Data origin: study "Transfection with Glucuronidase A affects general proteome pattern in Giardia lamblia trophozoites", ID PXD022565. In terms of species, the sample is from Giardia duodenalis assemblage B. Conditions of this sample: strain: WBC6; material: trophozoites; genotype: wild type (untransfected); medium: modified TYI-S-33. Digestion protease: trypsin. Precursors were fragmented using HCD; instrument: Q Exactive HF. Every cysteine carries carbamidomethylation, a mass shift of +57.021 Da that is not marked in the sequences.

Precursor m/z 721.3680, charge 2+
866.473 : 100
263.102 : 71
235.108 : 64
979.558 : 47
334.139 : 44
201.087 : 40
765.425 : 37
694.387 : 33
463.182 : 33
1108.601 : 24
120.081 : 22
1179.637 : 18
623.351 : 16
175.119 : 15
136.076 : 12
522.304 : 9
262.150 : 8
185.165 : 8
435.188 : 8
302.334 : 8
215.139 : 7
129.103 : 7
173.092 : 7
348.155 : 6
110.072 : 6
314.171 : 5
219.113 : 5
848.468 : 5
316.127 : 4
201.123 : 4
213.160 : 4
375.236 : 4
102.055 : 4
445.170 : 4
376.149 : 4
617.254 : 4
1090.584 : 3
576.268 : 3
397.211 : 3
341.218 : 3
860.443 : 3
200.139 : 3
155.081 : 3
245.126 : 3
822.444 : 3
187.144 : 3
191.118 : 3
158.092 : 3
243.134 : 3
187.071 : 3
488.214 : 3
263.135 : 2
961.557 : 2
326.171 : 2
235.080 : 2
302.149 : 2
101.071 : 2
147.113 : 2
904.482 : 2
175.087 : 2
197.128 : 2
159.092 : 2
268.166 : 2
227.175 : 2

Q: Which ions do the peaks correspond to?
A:
Imm-E 102.06
Imm-F 120.08
int(TA-H2O) 155.08
y1-NH3 158.09
int(TA) 173.09
y1 175.12
int(IT-CO) 187.14
int(FA-CO) 191.12
int(IT-H2O) 197.13
int(AE) 201.09
int(LS) 201.12
int(IT) 215.14
int(FA) 219.11
a2 235.11
int(EI) 243.13
y2-NH3 245.13
y2 262.15
b2 263.10
int(AEI) 314.17
b3-H2O 316.13
b3 334.14
int(FAE) 348.16
y3 375.24
a4 435.19
b4-H2O 445.17
b4 463.18
y4 522.30
b5 576.27
y5 623.35
y6 694.39
y7 765.43
y8-H2O 848.47
y8 866.47
y9 979.56
y10-H2O 1090.58
y10 1108.60
y11 1179.64

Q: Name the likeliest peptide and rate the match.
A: DFAEITAATFLSR
Chance of being right: 0.99

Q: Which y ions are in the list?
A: y1, y2, y3, y4, y5, y6, y7, y8, y9, y10 and y11.

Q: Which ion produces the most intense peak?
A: The annotation at m/z 866.473 is y8, which stands for the last 8 residues (TAATFLSR), charge 1+.

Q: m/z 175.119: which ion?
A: m/z: 175.119 | Ion: y1 | Description: the last residue (R), charge 1+